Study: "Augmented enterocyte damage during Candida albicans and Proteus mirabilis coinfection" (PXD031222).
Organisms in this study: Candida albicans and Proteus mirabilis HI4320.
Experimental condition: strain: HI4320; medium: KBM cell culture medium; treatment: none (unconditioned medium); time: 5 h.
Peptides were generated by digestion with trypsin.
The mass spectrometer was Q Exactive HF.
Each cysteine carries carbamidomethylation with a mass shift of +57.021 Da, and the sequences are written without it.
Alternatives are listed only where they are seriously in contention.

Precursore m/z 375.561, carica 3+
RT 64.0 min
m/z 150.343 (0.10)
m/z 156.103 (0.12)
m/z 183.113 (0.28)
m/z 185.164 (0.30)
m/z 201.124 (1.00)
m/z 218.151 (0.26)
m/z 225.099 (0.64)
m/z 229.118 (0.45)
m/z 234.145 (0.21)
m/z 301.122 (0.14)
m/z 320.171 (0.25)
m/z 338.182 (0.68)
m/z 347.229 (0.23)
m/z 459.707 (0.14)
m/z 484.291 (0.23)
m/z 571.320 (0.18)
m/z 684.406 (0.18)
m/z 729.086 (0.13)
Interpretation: VLDLISHISK
Estimated confidence: confident
Molecular formula: C51H89N13O15; Theoretical neutral mass: 1123.6601 Da; Share of listed intensity explained: 41%; Bonds covered: 5 of 9; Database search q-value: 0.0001; Protein match: Glyceraldehyde-3-phosphate dehydrogenase (gapA, B4EXT7); Protein positions: 322-331; Taxon: Proteus mirabilis; Stretches of unproven order: V1-L4, S9-K10
Peak identities:
m/z 150.343 (0.10) "unassigned"
m/z 156.103 (0.12) "unassigned"
m/z 183.113 (0.28) "unassigned"
m/z 185.164 (0.30) "a_2+"
m/z 201.124 (1.00) "unassigned"
m/z 218.151 (0.26) "unassigned"
m/z 225.099 (0.64) "unassigned"
m/z 229.118 (0.45) "unassigned"
m/z 234.145 (0.21) "y_2+"
m/z 301.122 (0.14) "unassigned"
m/z 320.171 (0.25) "int(ISH-H2O)"
m/z 338.182 (0.68) "int(ISH)"
m/z 347.229 (0.23) "y_3+"
m/z 459.707 (0.14) "unassigned"
m/z 484.291 (0.23) "y_4+"
m/z 571.320 (0.18) "y_5+"
m/z 684.406 (0.18) "y_6+"
m/z 729.086 (0.13) "unassigned"